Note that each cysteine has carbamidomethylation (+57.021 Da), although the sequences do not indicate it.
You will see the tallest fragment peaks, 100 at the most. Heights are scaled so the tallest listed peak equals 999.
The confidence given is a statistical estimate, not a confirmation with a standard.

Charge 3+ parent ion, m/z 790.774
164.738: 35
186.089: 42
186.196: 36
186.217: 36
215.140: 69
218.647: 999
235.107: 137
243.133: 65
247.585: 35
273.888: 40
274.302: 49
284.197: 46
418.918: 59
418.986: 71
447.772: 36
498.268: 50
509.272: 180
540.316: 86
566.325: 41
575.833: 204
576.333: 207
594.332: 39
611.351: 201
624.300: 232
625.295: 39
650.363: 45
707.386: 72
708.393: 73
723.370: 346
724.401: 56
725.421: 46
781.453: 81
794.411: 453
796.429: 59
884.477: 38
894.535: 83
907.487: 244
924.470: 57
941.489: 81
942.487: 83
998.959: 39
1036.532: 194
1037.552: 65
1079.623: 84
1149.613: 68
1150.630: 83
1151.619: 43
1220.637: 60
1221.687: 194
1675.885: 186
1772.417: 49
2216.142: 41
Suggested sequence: IGIAGQALGIGQAALELAVDYAQK
P(correct): 99%
Matched intensity: 49%
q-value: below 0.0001
Precursor neutral mass: 2369.300 Da
Order not fixed by the main ion series: I1-I3, A4-Q6, L8-G9, G11-Q12, Y21-K24
Fragment matches: int. GQ = 186.09, int. LE-28 = 215.14, int. YA = 235.11, int. LE = 243.13, b3 = 284.20, y4 = 509.27, b6 = 540.32, b7-17 = 594.33, b7 = 611.35, y5 = 624.30, y6 = 723.37, b9 = 781.45, y7 = 794.41, b10 = 894.54, y8 = 907.49, y9 = 1036.53, b12 = 1079.62, y10 = 1149.61, y11 = 1220.64, b14 = 1221.69

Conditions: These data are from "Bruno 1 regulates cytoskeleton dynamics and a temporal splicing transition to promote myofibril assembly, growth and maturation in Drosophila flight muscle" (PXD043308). The biological material was derived from Drosophila melanogaster. Recorded for this sample: material: flight muscle. The enzyme used for digestion was trypsin. The mass spectrometer used was Q Exactive HF, with HCD as the fragmentation method.